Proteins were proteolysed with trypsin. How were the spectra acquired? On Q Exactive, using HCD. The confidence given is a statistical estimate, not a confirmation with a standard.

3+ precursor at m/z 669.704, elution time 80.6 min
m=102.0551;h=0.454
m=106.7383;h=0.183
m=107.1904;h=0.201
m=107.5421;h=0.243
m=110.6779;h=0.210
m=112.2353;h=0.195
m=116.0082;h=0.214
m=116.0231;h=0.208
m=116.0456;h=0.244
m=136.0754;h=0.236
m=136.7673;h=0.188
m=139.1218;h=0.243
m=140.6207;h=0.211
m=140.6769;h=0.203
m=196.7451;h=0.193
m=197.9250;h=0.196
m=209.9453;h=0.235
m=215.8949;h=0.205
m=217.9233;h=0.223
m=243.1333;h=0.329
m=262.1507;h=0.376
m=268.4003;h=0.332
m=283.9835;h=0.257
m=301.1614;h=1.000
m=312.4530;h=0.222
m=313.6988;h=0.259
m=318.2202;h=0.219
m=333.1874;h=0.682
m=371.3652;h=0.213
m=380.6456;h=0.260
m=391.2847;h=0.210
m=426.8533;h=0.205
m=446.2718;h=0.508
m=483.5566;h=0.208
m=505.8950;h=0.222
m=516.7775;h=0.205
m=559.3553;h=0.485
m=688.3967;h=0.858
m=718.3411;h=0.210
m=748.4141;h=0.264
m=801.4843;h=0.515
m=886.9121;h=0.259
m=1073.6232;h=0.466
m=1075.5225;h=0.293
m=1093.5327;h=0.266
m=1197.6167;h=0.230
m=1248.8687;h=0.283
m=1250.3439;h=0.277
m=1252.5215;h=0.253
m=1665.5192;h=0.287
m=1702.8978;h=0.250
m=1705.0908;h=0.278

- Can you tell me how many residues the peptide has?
  Residues: 16.

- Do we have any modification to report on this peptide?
  Modified: yes (a TMTpro tag on the N-terminus).

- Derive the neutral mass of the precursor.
  By the relation M = (m/z − 1.00728) × 3, M is 2006.090 Da.

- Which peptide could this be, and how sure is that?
  (tmtpro)-GLGTDEDTLIEILASR (0.99)

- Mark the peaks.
  102.06 immonium E | 262.15 y2+ | 333.19 y3+ | 446.27 y4+ | 559.36 y5+ | 688.40 y6+ | 748.41 b5+ | 801.48 y7+ | 1075.52 b8-H2O+ | 1093.53 b8+

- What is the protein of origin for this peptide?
  Annexin A1 (ANXA1, P04083), residues 129 to 144.